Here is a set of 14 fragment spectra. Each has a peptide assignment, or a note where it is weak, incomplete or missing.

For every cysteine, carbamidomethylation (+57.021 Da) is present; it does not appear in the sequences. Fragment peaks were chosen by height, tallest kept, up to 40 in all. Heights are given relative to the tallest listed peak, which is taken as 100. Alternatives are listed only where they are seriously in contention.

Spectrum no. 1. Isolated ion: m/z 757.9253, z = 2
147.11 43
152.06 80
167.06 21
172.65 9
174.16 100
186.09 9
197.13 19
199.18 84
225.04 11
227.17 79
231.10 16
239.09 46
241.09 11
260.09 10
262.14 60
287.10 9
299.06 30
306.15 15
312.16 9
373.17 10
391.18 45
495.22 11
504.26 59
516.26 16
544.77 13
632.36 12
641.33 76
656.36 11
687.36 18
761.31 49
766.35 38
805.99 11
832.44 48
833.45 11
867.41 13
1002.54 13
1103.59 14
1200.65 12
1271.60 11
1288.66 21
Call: LLANTGIAETVDAVK (good, 90%)
Modifications: none; Monoisotopic mass: 1513.8352 Da; Organism: Caenorhabditis elegans
Fragment annotation: 199.18 [a2] | 227.17 [b2] | 832.44 [y8] | 147.11 [y1] | 1288.66 [y13] | 1103.59 [y11] | 1002.54 [y10] | 632.36 [y6]

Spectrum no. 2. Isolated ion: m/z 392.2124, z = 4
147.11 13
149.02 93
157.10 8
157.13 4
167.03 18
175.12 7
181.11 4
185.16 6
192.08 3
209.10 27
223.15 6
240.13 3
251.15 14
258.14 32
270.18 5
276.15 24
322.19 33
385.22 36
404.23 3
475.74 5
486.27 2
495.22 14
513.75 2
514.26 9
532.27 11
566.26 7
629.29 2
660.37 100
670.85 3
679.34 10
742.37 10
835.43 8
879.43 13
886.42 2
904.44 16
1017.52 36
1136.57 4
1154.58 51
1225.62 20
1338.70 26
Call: AGVLAHLEDIRDEK (firm, 99%)
Modifications: none; Monoisotopic mass: 1564.8209 Da; Organism: Caenorhabditis elegans
Fragment annotation: 660.37 [y5] | 1154.58 [y9] | 385.22 [int DIR] | 1017.52 [y8] | 322.19 [int LAH] | 258.14 [y2-H2O] | 209.10 [int AH] | 1338.70 [y11] | 276.15 [y2] | 1225.62 [y10] | 904.44 [y7] | 251.15 [int HL] | 495.22 [int HLED] | 147.11 [y1] | 514.26 [int EDIR] | 157.10 [int GV] | 223.15 [int HL-CO] | 270.18 [int GVL] | 1136.57 [y9-H2O] | 181.11 [int AH-CO] | 886.42 [y7-H2O]

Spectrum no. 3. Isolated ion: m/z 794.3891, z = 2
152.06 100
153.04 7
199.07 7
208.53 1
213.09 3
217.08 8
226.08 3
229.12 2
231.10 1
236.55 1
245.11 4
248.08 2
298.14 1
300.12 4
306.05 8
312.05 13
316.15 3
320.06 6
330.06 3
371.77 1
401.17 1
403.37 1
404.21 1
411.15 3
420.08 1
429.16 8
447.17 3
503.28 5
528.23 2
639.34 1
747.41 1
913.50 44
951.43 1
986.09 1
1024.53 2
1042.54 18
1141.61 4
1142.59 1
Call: ETSEVEPAEIVEQK (good, 90%)
Modifications: none; Monoisotopic mass: 1586.7675 Da; Organism: Caenorhabditis elegans
Fragment annotation: 913.50 [y8] | 1042.54 [y9] | 429.16 [b4-H2O] | 503.28 [y4] | 1141.61 [y10] | 300.12 [b3-H2O] | 447.17 [b4] | 316.15 [int SEV] | 213.09 [b2-H2O] | 528.23 [b5-H2O] | 1024.53 [y9-H2O] | 404.21 [y3] | 231.10 [b2] | 298.14 [int EPA]

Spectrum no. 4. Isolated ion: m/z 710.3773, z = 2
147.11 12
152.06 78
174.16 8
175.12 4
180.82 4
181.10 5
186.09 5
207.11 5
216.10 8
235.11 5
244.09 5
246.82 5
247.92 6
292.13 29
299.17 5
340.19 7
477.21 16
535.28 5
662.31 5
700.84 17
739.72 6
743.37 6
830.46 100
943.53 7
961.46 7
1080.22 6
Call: YQNAIPEIVSGTK (good, 90%)
Modifications: none; Monoisotopic mass: 1418.7405 Da; Organism: Caenorhabditis elegans
Fragment annotation: 830.46 [y8] | 292.13 [b2] | 477.21 [b4] | 147.11 [y1] | 340.19 [int IPE] | 186.09 [int NA] | 299.17 [int NAI]

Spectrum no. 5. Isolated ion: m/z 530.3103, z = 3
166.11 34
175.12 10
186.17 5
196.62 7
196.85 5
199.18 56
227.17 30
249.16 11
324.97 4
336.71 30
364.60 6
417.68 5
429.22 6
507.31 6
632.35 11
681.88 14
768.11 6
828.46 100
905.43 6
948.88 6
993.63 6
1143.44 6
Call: ILVLNAHPDIVAASR (good, 90%)
Modifications: none; Monoisotopic mass: 1587.9097 Da; Organism: Caenorhabditis elegans
Fragment annotation: 828.46 [y8] | 199.18 [a2] | 227.17 [b2] | 681.88 [y13++] | 632.35 [y12++] | 175.12 [y1]

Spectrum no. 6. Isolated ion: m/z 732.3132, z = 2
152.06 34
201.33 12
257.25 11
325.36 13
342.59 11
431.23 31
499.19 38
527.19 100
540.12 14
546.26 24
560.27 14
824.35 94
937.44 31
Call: (-17.03)-QYDHIYDDAQGR (good, 90%)
Modifications: cyclisation to pyroglutamate on the N-terminus; Monoisotopic mass: 1462.6113 Da; Organism: Caenorhabditis elegans
Fragment annotation: 527.19 [b4] | 824.35 [y7] | 499.19 [a4] | 937.44 [y8] | 431.23 [y4] | 546.26 [y5]

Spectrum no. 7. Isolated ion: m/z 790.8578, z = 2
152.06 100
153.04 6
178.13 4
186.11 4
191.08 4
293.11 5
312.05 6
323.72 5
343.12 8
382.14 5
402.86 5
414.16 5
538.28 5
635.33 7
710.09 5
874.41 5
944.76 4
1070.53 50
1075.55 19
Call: SMYEPVYTSQYGR (good, 90%)
Modifications: none; Monoisotopic mass: 1579.6977 Da; Organism: Caenorhabditis elegans
Fragment annotation: 1070.53 [y9] | 382.14 [b3] | 874.41 [y7] | 191.08 [a2]

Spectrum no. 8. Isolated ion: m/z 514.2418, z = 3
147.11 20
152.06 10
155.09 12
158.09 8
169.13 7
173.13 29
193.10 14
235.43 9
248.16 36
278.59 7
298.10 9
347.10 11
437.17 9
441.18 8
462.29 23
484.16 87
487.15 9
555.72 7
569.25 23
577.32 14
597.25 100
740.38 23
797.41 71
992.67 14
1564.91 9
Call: HCADLFGYDTLTK (firm, 99%)
Modifications: only the fixed ones; Monoisotopic mass: 1539.7028 Da
Fragment annotation: 597.25 [b5] | 484.16 [b4] | 797.41 [y7] | 248.16 [y2] | 569.25 [a5] | 740.38 [y6] | 462.29 [y4] | 147.11 [y1] | 577.32 [y5] | 298.10 [b2] | 437.17 [int GYDT]

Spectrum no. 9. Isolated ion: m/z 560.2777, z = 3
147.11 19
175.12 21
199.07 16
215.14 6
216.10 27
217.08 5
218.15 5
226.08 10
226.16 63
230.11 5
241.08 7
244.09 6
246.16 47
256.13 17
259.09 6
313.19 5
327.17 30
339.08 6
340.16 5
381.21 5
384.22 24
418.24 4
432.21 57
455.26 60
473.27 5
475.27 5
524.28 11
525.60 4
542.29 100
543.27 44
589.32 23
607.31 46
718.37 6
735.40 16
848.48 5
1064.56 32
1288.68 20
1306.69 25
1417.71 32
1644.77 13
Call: NEEELDTIKPEYAK (firm, 99%)
Modifications: none; Monoisotopic mass: 1677.8097 Da; Organism: Caenorhabditis elegans
Fragment annotation: 607.31 [y5] | 1064.56 [y9] | 1417.71 [y12-H2O] | 216.10 [a2] | 1306.69 [y11] | 589.32 [y10++] | 1288.68 [y11-H2O] | 147.11 [y1] | 735.40 [y6] | 226.08 [b2-H2O] | 244.09 [b2] | 718.37 [y12++] | 381.21 [y3] | 475.27 [y8++] | 218.15 [y2] | 848.48 [y7]

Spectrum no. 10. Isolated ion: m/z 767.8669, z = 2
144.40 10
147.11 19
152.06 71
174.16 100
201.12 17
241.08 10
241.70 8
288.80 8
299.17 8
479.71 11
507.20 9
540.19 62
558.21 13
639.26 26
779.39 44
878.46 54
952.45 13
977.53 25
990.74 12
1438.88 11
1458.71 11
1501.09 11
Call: (-17.03)-QSEETVVEEQFVK (good, 90%)
Modifications: cyclisation to pyroglutamate on the N-terminus; Monoisotopic mass: 1533.7199 Da; Organism: Caenorhabditis elegans
Fragment annotation: 540.19 [b5-H2O] | 878.46 [y7] | 779.39 [y6] | 639.26 [b6-H2O] | 977.53 [y8] | 147.11 [y1] | 201.12 [int TV] | 558.21 [b5]

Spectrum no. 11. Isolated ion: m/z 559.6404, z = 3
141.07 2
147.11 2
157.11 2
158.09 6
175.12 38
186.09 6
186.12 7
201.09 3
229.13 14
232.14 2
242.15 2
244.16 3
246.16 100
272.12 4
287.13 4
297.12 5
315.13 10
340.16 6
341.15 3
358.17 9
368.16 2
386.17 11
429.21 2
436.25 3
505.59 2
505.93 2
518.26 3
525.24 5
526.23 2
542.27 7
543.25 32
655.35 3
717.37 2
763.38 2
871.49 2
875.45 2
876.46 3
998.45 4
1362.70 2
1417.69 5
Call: no peptide assigned

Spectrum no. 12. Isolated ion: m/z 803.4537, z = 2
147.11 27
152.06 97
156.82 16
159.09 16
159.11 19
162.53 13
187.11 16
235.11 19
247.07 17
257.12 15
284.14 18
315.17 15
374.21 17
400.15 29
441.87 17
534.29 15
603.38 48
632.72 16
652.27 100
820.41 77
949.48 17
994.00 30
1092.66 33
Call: SVQQAFQTLPLFVK (good, 90%)
Modifications: none; Monoisotopic mass: 1604.8926 Da; Organism: Caenorhabditis elegans
Fragment annotation: 603.38 [y5] | 1092.66 [y9] | 147.11 [y1] | 159.11 [a2] | 187.11 [b2] | 315.17 [b3]

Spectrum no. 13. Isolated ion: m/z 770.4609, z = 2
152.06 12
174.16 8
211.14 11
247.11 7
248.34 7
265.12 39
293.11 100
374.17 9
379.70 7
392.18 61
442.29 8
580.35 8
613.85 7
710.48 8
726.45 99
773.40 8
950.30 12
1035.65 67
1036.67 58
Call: EYVIPLVPQLQIK (good, 90%)
Modifications: none; Monoisotopic mass: 1538.9072 Da
Fragment annotation: 293.11 [b2] | 726.45 [y6] | 1035.65 [y9] | 392.18 [b3] | 265.12 [a2] | 211.14 [int IP] | 374.17 [b3-H2O] | 580.35 [int PQLQI]

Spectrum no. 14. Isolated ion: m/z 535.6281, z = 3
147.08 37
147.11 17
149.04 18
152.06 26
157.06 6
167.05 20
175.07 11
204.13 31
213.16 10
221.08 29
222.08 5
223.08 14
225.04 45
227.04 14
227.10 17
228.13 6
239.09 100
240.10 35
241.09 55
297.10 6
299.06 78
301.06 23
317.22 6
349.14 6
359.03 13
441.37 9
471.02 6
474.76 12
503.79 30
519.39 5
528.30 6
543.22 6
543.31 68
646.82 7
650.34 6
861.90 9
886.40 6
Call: NINLGSGKSTLLEMK (good, 90%)
Modifications: none; Monoisotopic mass: 1603.8603 Da; Organism: Caenorhabditis elegans
Fragment annotation: 543.31 [b11++] | 503.79 [y9++] | 147.11 [y1] | 228.13 [b2]

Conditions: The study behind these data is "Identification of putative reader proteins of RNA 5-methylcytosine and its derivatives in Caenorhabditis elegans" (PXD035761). The sample was taken from Caenorhabditis elegans. Digest: trypsin. MS/MS acquired on Q Exactive. Multiply charged fragments may be listed at their singly charged m/z, since the data were charge-deconvoluted.